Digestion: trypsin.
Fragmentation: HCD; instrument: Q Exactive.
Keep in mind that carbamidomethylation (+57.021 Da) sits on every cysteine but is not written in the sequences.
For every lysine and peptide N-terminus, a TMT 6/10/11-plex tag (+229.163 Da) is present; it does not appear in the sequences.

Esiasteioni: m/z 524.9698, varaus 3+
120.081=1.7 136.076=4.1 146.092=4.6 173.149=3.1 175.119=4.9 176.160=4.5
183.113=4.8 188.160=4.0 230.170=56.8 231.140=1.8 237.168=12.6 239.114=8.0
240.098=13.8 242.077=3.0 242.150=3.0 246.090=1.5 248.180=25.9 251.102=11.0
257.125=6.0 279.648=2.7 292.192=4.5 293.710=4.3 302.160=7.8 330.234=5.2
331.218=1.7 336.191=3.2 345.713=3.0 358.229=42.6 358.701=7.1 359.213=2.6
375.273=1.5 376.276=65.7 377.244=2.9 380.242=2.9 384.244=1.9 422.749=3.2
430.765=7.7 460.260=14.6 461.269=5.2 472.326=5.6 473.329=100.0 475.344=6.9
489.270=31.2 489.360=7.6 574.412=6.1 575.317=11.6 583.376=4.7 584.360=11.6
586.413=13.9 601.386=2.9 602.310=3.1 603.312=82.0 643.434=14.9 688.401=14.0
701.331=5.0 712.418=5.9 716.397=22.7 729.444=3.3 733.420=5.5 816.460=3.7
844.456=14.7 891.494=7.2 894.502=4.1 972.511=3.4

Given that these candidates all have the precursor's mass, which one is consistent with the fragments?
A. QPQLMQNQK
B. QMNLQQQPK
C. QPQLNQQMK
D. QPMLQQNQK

Choice B, QMNLQQQPK. In terms of matched b and y ions, the counts are 2 for A, 11 for B, 2 for C and 2 for D.

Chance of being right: 99%
Fragment assignments:
* 473.329 = y2
* 603.312 = b3
* 376.276 = y1
* 230.170 = intact tag
* 358.229 = b1
* 489.270 = b2
* 716.397 = b4
* 844.456 = b5
* 688.401 = a4
* 237.168 = y2 2+
* 575.317 = a3
* 584.360 = y3-NH3
* 257.125 = internal QQ
* 712.418 = y4-NH3
* 461.269 = a2
* 330.234 = a1
* 583.376 = y3-H2O
* 816.460 = a5
* 972.511 = b6
* 729.444 = y4
* 242.150 = internal LQ
* 601.386 = y3
* 246.090 = internal MN